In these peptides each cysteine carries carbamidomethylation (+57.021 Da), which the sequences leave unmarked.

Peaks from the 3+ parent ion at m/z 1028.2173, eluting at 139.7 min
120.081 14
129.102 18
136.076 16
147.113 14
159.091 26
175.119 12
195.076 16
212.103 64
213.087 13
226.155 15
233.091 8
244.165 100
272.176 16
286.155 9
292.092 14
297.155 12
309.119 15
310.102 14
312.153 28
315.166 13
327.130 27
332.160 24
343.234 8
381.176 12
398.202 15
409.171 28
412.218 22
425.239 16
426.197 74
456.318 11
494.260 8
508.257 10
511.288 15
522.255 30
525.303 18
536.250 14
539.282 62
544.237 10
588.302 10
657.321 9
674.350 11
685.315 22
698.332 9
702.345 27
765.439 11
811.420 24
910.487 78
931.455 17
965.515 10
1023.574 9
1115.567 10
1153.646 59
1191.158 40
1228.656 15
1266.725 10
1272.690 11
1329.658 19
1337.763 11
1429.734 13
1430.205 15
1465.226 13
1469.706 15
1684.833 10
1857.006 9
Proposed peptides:
* NPDVLYPSLNIGSFDLAIPEKIDDLVPK (probable, 90%)
PTMs: none
Elemental formula: C142H224N32O44
Theoretical neutral mass: 3081.6274 Da
Precursor error: +0.9 ppm
Intensity explained: 67%
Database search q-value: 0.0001
Protein match: Alpha-1,3/1,6-mannosyltransferase ALG2 (Alg2, Q9DBE8)
Location: 195-222
What each peak is: 120.081 is imm F, 129.102 is y1-H2O+, 136.076 is imm Y, 147.113 is y1+, 195.076 is b2-NH3+, 212.103 is b2+, 213.087 is internal-PD, 226.155 is y2-H2O+, 244.165 is y2+, 297.155 is internal-SLN-H2O, 309.119 is b3-H2O+, 310.102 is b3-NH3+, 312.153 is internal-PDV, 315.166 is internal-SLN, 327.130 is b3+, 343.234 is y3+, 398.202 is a4+, 409.171 is b4-NH3+, 412.218 is internal-PSLN, 425.239 is internal-PDVL, 426.197 is b4+, 456.318 is y4+, 511.288 is a5+, 522.255 is b5-NH3+, 525.303 is internal-PSLNI, 539.282 is b5+, 588.302 is internal-PDVLY, 674.350 is a6+, 685.315 is b6-NH3+, 698.332 is internal-PEKIDD, 702.345 is b6+, 1153.646 is y10+, 1191.158 is y22++, 1266.725 is y11+, 1272.690 is y23++, 1337.763 is y12+, 1857.006 is y17+

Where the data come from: The sample was taken from Mus musculus. Experimental condition: genotype: wild type; material: bladder; extract: integral membrane fraction (carbonate-extracted); time: adult. Cleavage enzyme: trypsin.